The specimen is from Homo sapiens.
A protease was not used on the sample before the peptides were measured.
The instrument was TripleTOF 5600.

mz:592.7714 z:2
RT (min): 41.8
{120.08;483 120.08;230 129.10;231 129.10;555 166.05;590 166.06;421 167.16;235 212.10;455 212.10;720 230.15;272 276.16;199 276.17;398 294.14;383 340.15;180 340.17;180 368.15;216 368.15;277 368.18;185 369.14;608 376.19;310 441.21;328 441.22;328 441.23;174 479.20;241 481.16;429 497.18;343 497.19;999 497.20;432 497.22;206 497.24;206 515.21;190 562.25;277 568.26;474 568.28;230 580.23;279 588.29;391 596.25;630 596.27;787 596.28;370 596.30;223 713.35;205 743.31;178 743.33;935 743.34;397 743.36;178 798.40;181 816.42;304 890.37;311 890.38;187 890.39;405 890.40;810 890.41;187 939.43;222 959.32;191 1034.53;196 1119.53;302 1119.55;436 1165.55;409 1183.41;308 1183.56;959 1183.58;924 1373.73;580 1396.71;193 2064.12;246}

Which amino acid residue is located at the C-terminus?
M = methionine.

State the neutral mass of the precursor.
1183.528 Da, calculated as (m/z − 1.00728) × 2.

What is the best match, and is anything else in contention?
1. [Gln->pyro-Glu]-QEQEVFFKM[Oxidation]: 99%

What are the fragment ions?
369.14 = b(3), 166.05 = y(1), 120.08 = imm(F), 481.16 = b(4)-NH3, 588.29 = y(4), 294.14 = y(2), 441.22 = y(3), 816.42 = y(6), 580.23 = b(5)-NH3, 230.15 = y(2)-CH4SO, 798.40 = y(6)-H2O